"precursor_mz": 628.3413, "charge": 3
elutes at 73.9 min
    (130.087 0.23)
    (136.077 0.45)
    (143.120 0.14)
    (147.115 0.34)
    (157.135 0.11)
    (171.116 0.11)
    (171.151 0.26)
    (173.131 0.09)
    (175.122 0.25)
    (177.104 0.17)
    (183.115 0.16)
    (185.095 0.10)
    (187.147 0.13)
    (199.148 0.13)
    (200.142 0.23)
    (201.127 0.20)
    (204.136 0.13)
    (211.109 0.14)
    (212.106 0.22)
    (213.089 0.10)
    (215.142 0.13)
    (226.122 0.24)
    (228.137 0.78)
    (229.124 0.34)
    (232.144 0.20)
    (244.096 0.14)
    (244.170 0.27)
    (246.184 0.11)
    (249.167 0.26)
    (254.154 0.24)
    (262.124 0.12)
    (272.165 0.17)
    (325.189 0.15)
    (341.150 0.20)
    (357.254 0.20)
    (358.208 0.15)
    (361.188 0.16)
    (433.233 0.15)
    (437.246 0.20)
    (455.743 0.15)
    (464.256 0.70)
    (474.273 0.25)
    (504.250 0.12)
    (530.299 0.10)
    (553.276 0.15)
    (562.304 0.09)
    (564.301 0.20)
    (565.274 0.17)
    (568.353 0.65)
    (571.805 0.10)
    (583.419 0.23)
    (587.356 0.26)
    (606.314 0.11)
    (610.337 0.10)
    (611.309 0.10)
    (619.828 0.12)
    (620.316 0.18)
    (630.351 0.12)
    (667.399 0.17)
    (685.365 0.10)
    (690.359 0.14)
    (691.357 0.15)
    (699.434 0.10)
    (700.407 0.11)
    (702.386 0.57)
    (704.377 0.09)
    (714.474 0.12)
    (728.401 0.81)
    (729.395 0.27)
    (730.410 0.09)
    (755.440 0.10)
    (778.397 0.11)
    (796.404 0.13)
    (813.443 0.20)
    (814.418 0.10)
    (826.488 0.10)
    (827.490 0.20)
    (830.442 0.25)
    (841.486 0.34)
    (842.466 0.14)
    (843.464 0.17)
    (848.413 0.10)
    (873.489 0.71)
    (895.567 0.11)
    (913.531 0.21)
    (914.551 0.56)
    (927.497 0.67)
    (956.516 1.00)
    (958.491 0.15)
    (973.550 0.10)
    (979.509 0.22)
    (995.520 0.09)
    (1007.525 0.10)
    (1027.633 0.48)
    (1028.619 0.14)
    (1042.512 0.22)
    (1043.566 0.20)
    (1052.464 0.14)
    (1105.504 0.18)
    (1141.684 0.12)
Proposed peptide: IRETEVIDPQDLLEGR (confidence 0.99)
Modified residues: none; Mass error: +11.9 ppm; Share of listed intensity explained: 29%; Cleavages seen: 10 of 15; Organism: Homo sapiens; Specificity: one end was not made by the enzyme; Order not fixed by the main ion series: I1-V6
Assigned peaks: [(956.516, "b8"), (728.401, "b6"), (464.256, "y8²⁺"), (927.497, "y8"), (702.386, "y6"), (229.124, "y4-NH3²⁺"), (841.486, "b7"), (587.356, "y5"), (830.442, "y7"), (175.122, "y1"), (474.273, "y4"), (341.150, "int. DPQ"), (232.144, "y2"), (361.188, "y3"), (455.743, "y8-NH3²⁺"), (700.407, "a6"), (685.365, "y6-NH3")]

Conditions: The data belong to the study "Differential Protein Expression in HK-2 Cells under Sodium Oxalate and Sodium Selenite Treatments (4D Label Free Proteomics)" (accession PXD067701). The sample was prepared from Homo sapiens. Experimental condition: strain: HK-2; material: cells. Protease used: trypsin. Fragmentation by HCD; spectra measured on Q Exactive.